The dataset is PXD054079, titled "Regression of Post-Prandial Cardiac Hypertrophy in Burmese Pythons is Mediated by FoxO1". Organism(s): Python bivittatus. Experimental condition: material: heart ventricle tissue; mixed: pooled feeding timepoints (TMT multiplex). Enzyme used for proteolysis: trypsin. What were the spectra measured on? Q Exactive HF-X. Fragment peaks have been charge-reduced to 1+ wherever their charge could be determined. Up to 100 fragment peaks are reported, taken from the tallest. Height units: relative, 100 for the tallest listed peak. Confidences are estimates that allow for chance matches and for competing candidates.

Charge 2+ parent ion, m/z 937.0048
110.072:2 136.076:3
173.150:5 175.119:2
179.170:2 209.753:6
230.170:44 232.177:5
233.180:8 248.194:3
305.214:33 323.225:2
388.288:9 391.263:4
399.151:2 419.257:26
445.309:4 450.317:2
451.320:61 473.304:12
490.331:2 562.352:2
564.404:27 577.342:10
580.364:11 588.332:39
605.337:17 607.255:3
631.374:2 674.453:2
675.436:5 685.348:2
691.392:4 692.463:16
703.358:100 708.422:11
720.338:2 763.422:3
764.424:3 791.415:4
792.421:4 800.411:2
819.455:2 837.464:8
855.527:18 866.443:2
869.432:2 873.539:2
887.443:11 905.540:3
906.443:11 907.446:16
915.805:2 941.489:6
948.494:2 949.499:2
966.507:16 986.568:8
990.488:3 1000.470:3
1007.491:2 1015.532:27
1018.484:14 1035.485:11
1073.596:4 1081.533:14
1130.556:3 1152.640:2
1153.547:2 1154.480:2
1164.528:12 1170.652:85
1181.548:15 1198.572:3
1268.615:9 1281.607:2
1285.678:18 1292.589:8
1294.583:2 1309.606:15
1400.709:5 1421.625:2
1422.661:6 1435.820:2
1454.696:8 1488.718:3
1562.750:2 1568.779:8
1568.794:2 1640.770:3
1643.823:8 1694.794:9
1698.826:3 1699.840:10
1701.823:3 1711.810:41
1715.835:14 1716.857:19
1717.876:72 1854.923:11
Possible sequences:
1. (tmtpro)-PADDPSMYQLK(tmtpro) [0.99]
Theoretical neutral mass: 1871.9948 Da; Mass error: +0.1 ppm; Explained intensity: 48%; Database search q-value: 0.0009; Taxon: Python bivittatus; Precursor neutral mass: 1871.995 Da; Order not fixed by the main ion series: P1-A2
Fragment matches:
451.320	y_1+
564.404	y_2+
692.463	y_3+
855.527	y_4+
986.568	y_5+
1073.596	y_6+
1170.652	y_7+
1285.678	y_8+
1400.709	y_9+
473.304	b_2+
588.332	b_3+
703.358	b_4+
800.411	b_5+
887.443	b_6+
1018.484	b_7+
1181.548	b_8+
1309.606	b_9+
674.453	y_3-H2O+
675.436	y_3-NH3+
1152.640	y_7-H2O+
685.348	b_4-H2O+
869.432	b_6-H2O+
1000.470	b_7-H2O+
1292.589	b_9-NH3+
445.309	a_2+
990.488	a_7+
1153.547	a_8+
1281.607	a_9+
399.151	internal ADDP
607.255	internal PSMYQ
720.338	internal PSMYQL
136.076	Imm-Y
305.214	whole tag